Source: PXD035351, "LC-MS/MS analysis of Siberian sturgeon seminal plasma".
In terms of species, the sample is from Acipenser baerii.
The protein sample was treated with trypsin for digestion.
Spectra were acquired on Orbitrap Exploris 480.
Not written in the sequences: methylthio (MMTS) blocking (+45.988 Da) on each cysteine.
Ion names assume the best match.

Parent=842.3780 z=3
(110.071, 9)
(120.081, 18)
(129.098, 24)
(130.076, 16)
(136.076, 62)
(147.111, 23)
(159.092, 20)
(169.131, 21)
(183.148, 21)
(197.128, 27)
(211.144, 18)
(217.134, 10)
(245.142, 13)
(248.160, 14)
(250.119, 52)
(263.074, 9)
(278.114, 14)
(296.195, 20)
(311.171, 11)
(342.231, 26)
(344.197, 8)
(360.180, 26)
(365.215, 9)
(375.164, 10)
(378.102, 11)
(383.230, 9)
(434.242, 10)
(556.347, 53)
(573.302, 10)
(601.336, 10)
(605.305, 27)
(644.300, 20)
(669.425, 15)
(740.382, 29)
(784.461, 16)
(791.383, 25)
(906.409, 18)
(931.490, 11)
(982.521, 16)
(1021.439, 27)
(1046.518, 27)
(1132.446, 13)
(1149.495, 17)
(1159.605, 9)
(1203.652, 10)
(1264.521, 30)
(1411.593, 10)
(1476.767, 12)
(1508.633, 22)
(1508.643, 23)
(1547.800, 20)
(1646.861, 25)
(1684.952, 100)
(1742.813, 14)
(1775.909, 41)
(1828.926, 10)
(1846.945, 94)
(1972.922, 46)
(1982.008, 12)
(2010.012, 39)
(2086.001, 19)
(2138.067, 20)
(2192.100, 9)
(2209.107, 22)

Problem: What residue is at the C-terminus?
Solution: Lysine (K)

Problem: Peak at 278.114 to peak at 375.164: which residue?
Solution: gap=97.050; residue=proline (P); residue mass=97.053

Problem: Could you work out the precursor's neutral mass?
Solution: (m/z − 1.00728) × 3 = 2524.112 Da.

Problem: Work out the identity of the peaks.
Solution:
| m/z | ion |
|---|---|
| 147.111 | y1 |
| 248.160 | y2 |
| 434.242 | y3 |
| 605.305 | y5 |
| 791.383 | y6 |
| 906.409 | y7 |
| 1021.439 | y8 |
| 1149.495 | y9 |
| 1264.521 | y10 |
| 1411.593 | y11 |
| 1508.643 | y12 |
| 278.114 | b2 |
| 375.164 | b3 |
| 573.302 | b5 |
| 250.119 | a2 |
| 296.195 | internal PVV |
| 383.230 | internal PVVS |
| 120.081 | immonium F |
| 136.076 | immonium Y |
| 159.092 | immonium W |

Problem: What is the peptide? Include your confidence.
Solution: NYPVVSIEDPFDQDDWGNWTK (confident)

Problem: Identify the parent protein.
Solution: phosphopyruvate hydratase (A4ZDY5), residues 286 to 306; the same sequence is also encoded elsewhere (other genes: 1).

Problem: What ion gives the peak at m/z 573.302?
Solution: Peak at m/z 573.302, assigned b5: the first 5 residues (NYPVV), charge 1+.